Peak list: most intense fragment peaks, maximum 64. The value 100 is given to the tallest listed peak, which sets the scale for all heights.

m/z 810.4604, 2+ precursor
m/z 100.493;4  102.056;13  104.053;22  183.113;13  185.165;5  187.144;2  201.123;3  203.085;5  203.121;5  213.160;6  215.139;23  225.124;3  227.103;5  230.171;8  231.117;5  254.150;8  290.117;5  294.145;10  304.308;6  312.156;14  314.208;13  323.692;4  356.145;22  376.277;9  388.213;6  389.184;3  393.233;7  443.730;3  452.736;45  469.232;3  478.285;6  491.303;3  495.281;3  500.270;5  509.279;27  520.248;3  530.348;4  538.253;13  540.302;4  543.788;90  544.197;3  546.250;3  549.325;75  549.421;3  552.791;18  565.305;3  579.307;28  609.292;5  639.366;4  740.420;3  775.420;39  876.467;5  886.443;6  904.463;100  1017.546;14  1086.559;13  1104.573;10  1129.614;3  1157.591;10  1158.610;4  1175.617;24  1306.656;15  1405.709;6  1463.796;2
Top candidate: (tmt)-YFVTLFEDK(tmt)
Confidence: 0.90
Modifications: a TMT 6/10/11-plex tag on the N-terminus and a TMT 6/10/11-plex tag on K9
Mass error: +3.1 ppm
Intensity explained: 7%
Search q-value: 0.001
Source protein: HSPB1-associated protein 1 (Hspbap1, Q5BKC6)
Protein positions: 131-139
Measured neutral mass: 1618.906 Da
Stretches of unproven order: L5-E7
Ions assigned:
m/z 100.493;4[?]  102.056;13[E immonium]  104.053;22[?]  183.113;13[?]  185.165;5[?]  187.144;2[?]  201.123;3[?]  203.085;5[?]  203.121;5[?]  213.160;6[?]  215.139;23[?]  225.124;3[?]  227.103;5[?]  230.171;8[intact tag]  231.117;5[?]  254.150;8[?]  290.117;5[?]  294.145;10[?]  304.308;6[?]  312.156;14[?]  314.208;13[?]  323.692;4[?]  356.145;22[?]  376.277;9[y1]  388.213;6[?]  389.184;3[?]  393.233;7[b1]  443.730;3[?]  452.736;45[?]  469.232;3[?]  478.285;6[?]  491.303;3[y2]  495.281;3[?]  500.270;5[?]  509.279;27[?]  520.248;3[?]  530.348;4[?]  538.253;13[?]  540.302;4[b2]  543.788;90[?]  544.197;3[?]  546.250;3[?]  549.325;75[?]  549.421;3[?]  552.791;18[?]  565.305;3[?]  579.307;28[?]  609.292;5[?]  639.366;4[b3]  740.420;3[b4]  775.420;39[?]  876.467;5[?]  886.443;6[?]  904.463;100[?]  1017.546;14[?]  1086.559;13[?]  1104.573;10[?]  1129.614;3[b7]  1157.591;10[?]  1158.610;4[?]  1175.617;24[?]  1306.656;15[?]  1405.709;6[?]  1463.796;2[?]

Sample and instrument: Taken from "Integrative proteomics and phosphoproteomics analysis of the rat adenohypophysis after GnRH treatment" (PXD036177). Material from Rattus norvegicus was analysed. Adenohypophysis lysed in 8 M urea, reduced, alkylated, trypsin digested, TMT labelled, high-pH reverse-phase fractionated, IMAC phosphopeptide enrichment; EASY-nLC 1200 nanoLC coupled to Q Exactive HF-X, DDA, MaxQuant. Recorded for this sample: material: adenohypophysis; multiplexed conditions: negative control and GnRH (gonadorelin) treated. Proteins were proteolysed with trypsin. Fragmentation: HCD.